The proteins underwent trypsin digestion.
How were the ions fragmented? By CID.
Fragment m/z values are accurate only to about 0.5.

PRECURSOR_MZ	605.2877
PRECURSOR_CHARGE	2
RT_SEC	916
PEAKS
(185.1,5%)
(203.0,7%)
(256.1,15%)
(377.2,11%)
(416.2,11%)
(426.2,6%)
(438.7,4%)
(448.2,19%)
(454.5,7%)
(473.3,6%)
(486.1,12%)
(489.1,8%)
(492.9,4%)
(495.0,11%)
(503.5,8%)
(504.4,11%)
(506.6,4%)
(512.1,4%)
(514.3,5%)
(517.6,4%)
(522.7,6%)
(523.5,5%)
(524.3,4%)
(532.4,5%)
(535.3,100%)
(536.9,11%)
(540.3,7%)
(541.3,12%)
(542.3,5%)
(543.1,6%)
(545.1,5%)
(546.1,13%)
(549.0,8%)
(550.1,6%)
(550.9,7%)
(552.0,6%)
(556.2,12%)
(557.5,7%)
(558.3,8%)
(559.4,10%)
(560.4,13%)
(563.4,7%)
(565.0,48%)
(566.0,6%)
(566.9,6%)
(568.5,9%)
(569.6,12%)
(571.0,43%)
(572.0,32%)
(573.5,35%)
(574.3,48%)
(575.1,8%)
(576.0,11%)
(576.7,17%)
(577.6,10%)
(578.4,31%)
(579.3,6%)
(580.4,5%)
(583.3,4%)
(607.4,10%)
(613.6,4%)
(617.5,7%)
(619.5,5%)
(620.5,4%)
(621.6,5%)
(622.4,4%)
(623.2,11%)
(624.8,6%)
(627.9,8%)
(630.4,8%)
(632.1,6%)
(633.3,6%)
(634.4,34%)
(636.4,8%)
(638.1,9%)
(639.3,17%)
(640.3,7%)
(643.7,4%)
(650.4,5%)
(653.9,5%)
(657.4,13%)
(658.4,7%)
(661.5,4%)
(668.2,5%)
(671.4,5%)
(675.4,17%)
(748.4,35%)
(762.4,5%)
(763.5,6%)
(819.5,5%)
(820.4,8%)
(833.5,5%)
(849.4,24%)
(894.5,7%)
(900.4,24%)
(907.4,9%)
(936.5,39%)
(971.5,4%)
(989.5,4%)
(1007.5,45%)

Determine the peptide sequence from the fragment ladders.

The precursor has m/z 605.2877 and charge 2+, which gives a neutral mass of 1208.561 Da.

y fragments, read from the C-terminus, starting with one water and one proton (19.018):
y ion 377.2: +358.2 = residues left unassigned
y ion 448.2: +71.0 = A
y ion 535.3: +87.1 = S
y ion 634.4: +99.1 = V
y ion 748.4: +114.0 = N
y ion 849.4: +101.0 = T
y ion 936.5: +87.1 = S
y ion 1007.5: +71.0 = A
End of the y ladder to MH+: 202.1 = tentatively A + M, or D + S, or T + T, order unknown

The b-ion series, read from the N-terminus, with a start of 1.007 (one proton):
b ion 675.4: +674.4 = residues left unassigned
b ion 762.4: +87.0 = S
b ion 833.5: +71.1 = A
Step from the final b ion to the whole peptide (MH+ - H2O): 358.1 = residues left unassigned

Sequence with mass gaps: <202.1>ASTNVSA<358.2>.

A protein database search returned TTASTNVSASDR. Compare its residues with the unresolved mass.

202.1: TT, 202.095 by calculation
358.2: SDR, 358.160 by calculation
Calculated mass 1208.563 Da; observed 1208.561 Da.

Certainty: almost certain
Fragment annotation: 535.3 (y5), 1007.5 (y10), 936.5 (y9), 748.4 (y7), 634.4 (y6), 849.4 (y8), 448.2 (y4), 675.4 (b7), 256.1 (b3-H2O), 657.4 (b7-H2O), 377.2 (y3), 504.4 (y10++), 558.3 (b6-H2O), 185.1 (b2-H2O), 833.5 (b9), 762.4 (b8), 989.5 (y10-H2O)